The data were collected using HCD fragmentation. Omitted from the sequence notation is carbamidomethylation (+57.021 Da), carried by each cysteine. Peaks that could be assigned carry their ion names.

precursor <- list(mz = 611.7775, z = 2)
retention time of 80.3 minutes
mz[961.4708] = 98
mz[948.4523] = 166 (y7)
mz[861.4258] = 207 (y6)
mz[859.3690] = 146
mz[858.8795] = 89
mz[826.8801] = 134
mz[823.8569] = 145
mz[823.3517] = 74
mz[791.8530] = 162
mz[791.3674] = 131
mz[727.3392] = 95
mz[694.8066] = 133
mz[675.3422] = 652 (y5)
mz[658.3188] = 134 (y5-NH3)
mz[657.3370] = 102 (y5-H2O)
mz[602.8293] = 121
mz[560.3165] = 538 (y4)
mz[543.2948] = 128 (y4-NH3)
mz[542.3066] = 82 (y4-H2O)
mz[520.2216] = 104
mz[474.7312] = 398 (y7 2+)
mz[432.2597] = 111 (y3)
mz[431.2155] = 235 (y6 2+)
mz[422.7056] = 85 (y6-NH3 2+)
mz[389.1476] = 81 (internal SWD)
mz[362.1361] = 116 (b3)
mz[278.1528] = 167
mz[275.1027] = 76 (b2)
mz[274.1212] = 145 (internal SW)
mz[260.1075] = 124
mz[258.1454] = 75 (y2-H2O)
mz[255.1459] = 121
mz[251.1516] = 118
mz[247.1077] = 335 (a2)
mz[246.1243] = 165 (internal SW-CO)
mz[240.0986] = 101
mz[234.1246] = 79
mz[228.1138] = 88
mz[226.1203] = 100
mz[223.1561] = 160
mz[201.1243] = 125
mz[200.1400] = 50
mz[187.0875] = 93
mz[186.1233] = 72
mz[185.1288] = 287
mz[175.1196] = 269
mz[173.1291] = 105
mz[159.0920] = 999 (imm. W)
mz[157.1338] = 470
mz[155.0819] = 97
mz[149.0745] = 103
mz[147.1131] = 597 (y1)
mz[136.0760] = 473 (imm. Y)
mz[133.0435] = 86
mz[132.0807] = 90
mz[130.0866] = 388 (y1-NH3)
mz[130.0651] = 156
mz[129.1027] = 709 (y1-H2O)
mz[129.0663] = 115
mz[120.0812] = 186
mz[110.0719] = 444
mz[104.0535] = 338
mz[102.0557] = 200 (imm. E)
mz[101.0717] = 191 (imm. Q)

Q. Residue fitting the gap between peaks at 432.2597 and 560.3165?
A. Observed 128.0568, residue mass 128.0586, matched to glutamine (Q).

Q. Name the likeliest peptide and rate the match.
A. [Gln->pyro-Glu]-QYSWDQREK (99%)

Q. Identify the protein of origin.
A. Protein XRP2 (RP2, O75695), residues 26 to 34.

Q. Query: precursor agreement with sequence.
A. -0.8 ppm, based on a calculated m/z of 611.7780.